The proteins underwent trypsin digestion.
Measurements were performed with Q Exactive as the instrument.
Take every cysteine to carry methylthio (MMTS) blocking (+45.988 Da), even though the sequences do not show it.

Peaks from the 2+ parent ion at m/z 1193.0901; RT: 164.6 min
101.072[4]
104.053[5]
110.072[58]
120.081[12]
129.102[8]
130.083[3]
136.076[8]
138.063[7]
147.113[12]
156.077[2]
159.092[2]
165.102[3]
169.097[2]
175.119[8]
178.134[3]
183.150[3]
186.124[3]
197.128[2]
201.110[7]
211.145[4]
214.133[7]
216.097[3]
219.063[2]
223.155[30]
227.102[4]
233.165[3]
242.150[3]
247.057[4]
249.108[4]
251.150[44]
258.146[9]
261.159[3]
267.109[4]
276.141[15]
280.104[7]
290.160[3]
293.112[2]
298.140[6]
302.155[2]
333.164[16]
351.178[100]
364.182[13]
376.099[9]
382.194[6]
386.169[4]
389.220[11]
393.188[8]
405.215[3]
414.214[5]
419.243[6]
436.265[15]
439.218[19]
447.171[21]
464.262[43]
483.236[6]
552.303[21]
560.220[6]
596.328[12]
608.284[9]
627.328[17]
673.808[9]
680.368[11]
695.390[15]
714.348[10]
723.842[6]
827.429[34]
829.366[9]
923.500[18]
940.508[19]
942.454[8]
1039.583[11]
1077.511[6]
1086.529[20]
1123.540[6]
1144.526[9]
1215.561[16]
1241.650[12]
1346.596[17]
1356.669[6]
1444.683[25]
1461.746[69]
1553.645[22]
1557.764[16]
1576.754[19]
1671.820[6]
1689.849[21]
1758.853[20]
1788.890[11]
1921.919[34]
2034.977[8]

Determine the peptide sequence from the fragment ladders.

For the precursor at m/z 1193.0901 in charge state 2+, the neutral mass is 2384.166 Da.

Here is the y series, read from the C-terminus and starting from water plus a proton (19.018):
y1 147.113: +128.095 = K
y3 439.218: +292.105 = tentatively E + Y, order unknown
y4 552.303: +113.085 = L/I
y5 680.368: +128.065 = Q
y6 827.429: +147.061 = F
y7 940.508: +113.079 = L/I
y8 1039.583: +99.075 = V
y10 1241.650: +202.067 = tentatively A + M, or D + S, order unknown
y11 1356.669: +115.019 = D
y 1671.820: +315.151 = residues not identified by this step
y 1758.853: +87.033 = S
y 1921.919: +163.066 = Y
Subtract the last y ion from the whole peptide (MH+): 463.25 = residues not identified by this step

The b ions, taken from the N-terminus, build up from a proton (1.007):
b 351.178: +350.171 = residues not identified by this step
b 464.262: +113.084 = L/I
b 627.328: +163.066 = Y
b 714.348: +87.020 = S
b 942.454: +228.106 = tentatively D + L/I, or E + V, or M + P, order unknown
b 1144.526: +202.072 = tentatively A + M, or D + S, order unknown
b 1215.561: +71.035 = A
b 1346.596: +131.035 = M

b 942.454 plus y 1356.669 differs from the neutral mass plus two protons by 87.06 = S

That gives {350.171}LYS{228.106}SDAMVLFQL{292.105}K; these steps do not settle the rest. L = Leu or Ile.

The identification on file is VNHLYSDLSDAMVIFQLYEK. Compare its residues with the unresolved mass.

350.171 Da is VNH, whose residues add up to 350.170.
228.106 Da is DL, whose residues add up to 228.111.
292.105 Da is YE, whose residues add up to 292.106.
Whole peptide: calculated 2384.172 Da, measured 2384.166.

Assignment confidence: secure, 99%
Annotated peaks:
m/z 147.113: y1
m/z 439.218: y3
m/z 552.303: y4
m/z 680.368: y5
m/z 827.429: y6
m/z 940.508: y7
m/z 1039.583: y8
m/z 1241.650: y10
m/z 1356.669: y11
m/z 1671.820: y14
m/z 1758.853: y15
m/z 1921.919: y16
m/z 2034.977: y17
m/z 1086.529: y18^2+
m/z 351.178: b3
m/z 464.262: b4
m/z 627.328: b5
m/z 714.348: b6
m/z 942.454: b8
m/z 1144.526: b10
m/z 1215.561: b11
m/z 608.284: b11^2+
m/z 1346.596: b12
m/z 673.808: b12^2+
m/z 129.102: y1-18
m/z 258.146: y2-18
m/z 923.500: y7-17
m/z 333.164: b3-18
m/z 186.124: a2
m/z 436.265: a4
m/z 223.155: internal-HL-28
m/z 233.165: internal-IF-28
m/z 242.150: internal-QL
m/z 251.150: internal-HL
m/z 261.159: internal-IF
m/z 293.112: internal-YE
m/z 302.155: internal-AMV
m/z 389.220: internal-IFQ
m/z 405.215: internal-QLY
m/z 414.214: internal-HLY
m/z 101.072: Imm-Q
m/z 104.053: Imm-M
m/z 110.072: Imm-H
m/z 120.081: Imm-F
m/z 136.076: Imm-Y